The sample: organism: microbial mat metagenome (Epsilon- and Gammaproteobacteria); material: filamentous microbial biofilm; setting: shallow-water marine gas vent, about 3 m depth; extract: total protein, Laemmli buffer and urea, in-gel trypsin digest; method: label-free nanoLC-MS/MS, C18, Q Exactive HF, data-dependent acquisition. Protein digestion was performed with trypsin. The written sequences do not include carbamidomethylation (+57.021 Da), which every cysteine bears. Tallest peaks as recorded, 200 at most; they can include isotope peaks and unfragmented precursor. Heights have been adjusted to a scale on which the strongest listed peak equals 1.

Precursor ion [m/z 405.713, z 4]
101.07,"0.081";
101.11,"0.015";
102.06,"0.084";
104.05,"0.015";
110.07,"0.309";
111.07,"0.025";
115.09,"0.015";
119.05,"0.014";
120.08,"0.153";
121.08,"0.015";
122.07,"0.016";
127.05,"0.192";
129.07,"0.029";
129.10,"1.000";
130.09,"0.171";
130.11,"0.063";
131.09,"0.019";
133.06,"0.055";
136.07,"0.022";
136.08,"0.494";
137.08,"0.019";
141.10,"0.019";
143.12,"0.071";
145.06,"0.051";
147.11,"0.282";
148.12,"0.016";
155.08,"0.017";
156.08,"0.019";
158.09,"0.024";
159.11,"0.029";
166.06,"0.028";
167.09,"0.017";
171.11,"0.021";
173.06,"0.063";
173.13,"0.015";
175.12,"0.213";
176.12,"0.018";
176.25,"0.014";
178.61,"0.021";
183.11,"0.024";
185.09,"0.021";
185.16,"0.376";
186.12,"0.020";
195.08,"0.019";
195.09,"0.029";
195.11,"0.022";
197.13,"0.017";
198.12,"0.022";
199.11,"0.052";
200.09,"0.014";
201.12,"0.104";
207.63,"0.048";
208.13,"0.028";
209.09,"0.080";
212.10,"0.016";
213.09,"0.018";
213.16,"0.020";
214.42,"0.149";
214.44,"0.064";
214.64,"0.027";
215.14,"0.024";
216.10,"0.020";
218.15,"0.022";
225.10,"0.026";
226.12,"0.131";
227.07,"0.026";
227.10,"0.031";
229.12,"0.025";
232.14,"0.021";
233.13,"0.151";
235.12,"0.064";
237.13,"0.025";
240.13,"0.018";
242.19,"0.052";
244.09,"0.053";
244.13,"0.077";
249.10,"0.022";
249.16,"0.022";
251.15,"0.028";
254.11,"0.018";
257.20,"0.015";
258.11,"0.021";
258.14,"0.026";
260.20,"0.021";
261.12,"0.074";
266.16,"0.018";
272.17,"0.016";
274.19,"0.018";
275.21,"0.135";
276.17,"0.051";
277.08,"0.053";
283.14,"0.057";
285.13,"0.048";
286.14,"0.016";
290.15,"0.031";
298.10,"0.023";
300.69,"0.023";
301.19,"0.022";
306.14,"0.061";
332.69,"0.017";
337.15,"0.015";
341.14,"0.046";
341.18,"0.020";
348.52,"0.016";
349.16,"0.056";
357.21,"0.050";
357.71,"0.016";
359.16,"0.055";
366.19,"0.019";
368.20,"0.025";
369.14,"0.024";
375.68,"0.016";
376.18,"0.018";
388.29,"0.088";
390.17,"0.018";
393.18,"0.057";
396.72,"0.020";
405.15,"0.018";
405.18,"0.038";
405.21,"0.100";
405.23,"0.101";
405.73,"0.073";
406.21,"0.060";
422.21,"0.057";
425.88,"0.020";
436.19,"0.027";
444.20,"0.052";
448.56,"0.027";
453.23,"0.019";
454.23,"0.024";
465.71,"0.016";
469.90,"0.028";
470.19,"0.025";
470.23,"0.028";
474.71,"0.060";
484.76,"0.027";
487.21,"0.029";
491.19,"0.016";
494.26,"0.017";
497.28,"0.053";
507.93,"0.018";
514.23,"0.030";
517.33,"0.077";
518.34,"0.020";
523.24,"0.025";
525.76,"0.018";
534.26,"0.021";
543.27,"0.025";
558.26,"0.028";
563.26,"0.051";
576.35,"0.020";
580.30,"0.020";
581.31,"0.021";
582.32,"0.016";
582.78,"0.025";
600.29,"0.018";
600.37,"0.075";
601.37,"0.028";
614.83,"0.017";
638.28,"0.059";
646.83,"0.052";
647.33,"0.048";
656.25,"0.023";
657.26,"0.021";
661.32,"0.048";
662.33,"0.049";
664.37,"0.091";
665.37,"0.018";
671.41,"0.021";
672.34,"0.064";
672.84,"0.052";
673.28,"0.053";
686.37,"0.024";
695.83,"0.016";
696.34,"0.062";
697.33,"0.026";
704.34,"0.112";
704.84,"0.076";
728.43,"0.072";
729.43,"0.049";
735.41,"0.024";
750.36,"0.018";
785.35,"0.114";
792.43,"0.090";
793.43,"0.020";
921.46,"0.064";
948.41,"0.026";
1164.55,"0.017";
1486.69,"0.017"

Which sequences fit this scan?
1. VIDKDQEGAM(ox)ELKK [0.99]

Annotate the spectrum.
imm Q	101.07
imm K	101.11
imm E	102.06
imm M	104.05
y1-H2O+	129.10
y1-NH3+	130.09
y1-H2O+ iso1	130.11
y1-NH3+ iso1	131.09
y1+	147.11
y1+ iso1	148.12
a2+	185.16
b2+	213.16
y2-H2O+	257.20
int EGA	258.11
y2+	275.21
y5-CH4SO++	300.69
y5++	332.69
b6-H2O++	341.18
int DKD	359.16
y6++	368.20
y3+	388.29
int M(ox)EL	390.17
y7++	396.72
int EGAM(ox)	405.15
y12+++	469.90
b9-NH3++	470.23
int DKDQ	487.21
y4+	517.33
y4+ iso1	518.34
y10++	582.78
y5-CH4SO+	600.37
y5-CH4SO+ iso1	601.37
y11-CH4SO++	614.83
y11++	646.83
y11++ iso1	647.33
y5+	664.37
y5+ iso1	665.37
y6-CH4SO+	671.41
y12-CH4SO++	672.34
y12-CH4SO++ iso1	672.84
y12-NH3++	695.83
y12++	704.34
y12++ iso1	704.84
y7-CH4SO+	728.43
y7-CH4SO+ iso1	729.43
y6+	735.41
y7+	792.43
y7+ iso1	793.43
y8+	921.46
y10+	1164.55